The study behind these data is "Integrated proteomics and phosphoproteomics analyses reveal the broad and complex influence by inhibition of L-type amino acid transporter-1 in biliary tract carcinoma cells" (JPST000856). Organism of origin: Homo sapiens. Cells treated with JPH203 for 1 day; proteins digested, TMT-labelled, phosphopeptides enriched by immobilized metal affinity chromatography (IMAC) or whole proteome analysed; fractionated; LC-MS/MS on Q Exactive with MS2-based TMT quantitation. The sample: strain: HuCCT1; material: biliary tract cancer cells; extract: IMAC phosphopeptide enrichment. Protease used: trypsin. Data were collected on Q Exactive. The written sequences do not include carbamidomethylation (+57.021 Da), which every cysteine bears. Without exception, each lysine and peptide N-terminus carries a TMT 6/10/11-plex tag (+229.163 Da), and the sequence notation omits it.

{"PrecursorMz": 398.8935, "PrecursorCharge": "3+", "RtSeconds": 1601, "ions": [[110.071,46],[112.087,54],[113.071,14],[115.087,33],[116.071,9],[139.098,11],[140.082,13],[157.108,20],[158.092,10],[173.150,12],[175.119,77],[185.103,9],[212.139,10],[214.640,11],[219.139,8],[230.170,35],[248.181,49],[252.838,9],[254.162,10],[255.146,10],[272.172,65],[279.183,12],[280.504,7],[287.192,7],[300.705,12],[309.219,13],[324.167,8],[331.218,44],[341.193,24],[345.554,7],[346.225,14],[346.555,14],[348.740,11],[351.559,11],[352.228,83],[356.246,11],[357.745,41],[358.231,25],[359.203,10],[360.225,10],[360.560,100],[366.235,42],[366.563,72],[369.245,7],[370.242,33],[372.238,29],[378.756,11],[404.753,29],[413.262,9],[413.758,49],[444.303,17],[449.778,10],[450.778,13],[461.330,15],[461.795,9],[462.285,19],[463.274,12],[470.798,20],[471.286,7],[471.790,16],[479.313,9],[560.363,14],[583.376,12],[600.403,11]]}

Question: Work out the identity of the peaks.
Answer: {"175.119": "y1", "272.172": "y2", "112.087": "immonium R-NH3", "331.218": "b1", "366.235": "precursor-H3PO4^3", "230.170": "tag ion", "370.242": "b4-NH3^2", "341.193": "y3-H3PO4", "157.108": "y1-H2O", "444.303": "b2", "300.705": "b3^2", "583.376": "b3-NH3", "378.756": "b4^2", "600.403": "b3", "255.146": "y2-NH3", "254.162": "y2-H2O", "158.092": "y1-NH3", "461.795": "b6-H3PO4^2", "413.262": "b5-H3PO4^2"}

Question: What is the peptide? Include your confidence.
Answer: TLRRS(ph)PR (0.99)

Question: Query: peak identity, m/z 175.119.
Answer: It is y1 at m/z 175.119: the last residue (R), charge 1+.

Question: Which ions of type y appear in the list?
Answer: y1 and y2.

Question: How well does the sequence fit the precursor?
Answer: From the calculated m/z, 398.8938, an error of -0.9 ppm follows.

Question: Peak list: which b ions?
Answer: b1, b2, b3 and b4.